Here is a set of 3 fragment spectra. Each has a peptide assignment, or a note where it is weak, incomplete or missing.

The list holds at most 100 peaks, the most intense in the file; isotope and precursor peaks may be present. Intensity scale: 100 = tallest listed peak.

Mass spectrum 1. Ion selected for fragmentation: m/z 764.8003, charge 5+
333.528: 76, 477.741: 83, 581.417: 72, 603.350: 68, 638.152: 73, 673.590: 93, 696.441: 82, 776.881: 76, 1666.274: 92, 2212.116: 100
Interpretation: RILVVDDNNMIADLAEIILQTAGYSC[+57.0215]TKVNEGRK (low)
Ions assigned: 581.42 is b(5)+, 696.44 is b(6)+, 776.88 is y(14)-H2O++

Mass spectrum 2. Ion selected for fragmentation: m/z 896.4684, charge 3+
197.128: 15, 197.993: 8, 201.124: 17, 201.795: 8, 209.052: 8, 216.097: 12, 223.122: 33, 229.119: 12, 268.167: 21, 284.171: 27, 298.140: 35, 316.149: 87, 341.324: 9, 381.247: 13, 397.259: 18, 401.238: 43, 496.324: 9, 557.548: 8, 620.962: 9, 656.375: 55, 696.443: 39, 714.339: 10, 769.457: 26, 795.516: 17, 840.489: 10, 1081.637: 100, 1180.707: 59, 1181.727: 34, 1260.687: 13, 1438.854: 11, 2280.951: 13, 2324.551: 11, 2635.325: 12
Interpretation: LSDITDGFSGADASAVVNTAVSLVLHK (fairly high)
Formula: C117H191N31O41; Monoisotopic mass: 2686.3814 Da; Matched intensity: 54%; Backbone bonds with an ion: 9 of 26
Ions assigned: 201.12 is b(2)+, 216.10 is int NT, 229.12 is int DI, 284.17 is y(2)+, 298.14 is b(3)-H2O+, 316.15 is b(3)+, 397.26 is y(3)+, 496.32 is y(4)+, 696.44 is y(6)+, 795.52 is y(7)+, 1081.64 is y(10)+, 1180.71 is y(11)+

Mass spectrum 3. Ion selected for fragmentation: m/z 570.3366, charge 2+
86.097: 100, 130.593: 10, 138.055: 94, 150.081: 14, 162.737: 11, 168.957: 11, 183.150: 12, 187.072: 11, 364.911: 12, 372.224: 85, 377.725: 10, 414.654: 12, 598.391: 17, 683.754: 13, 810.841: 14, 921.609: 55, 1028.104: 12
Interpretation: DALELILPQK (fairly high)
Formula: C52H90N12O16; Monoisotopic mass: 1138.6598 Da; Matched intensity: 43%; Backbone bonds with an ion: 3 of 9
Ions assigned: 86.10 is Imm-L/I, 187.07 is b(2)+, 372.22 is y(3)+, 598.39 is y(5)+

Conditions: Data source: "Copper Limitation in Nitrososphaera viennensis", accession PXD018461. This one is from Nitrososphaera viennensis EN76. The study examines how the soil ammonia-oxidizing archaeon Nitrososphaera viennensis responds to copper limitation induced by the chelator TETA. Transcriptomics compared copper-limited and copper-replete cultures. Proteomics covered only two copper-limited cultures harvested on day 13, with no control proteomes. Protease used: trypsin. Data acquired on Q Exactive Plus. Peaks come from MaxQuant's processed lists, in which most multiply charged fragments are given as 1+.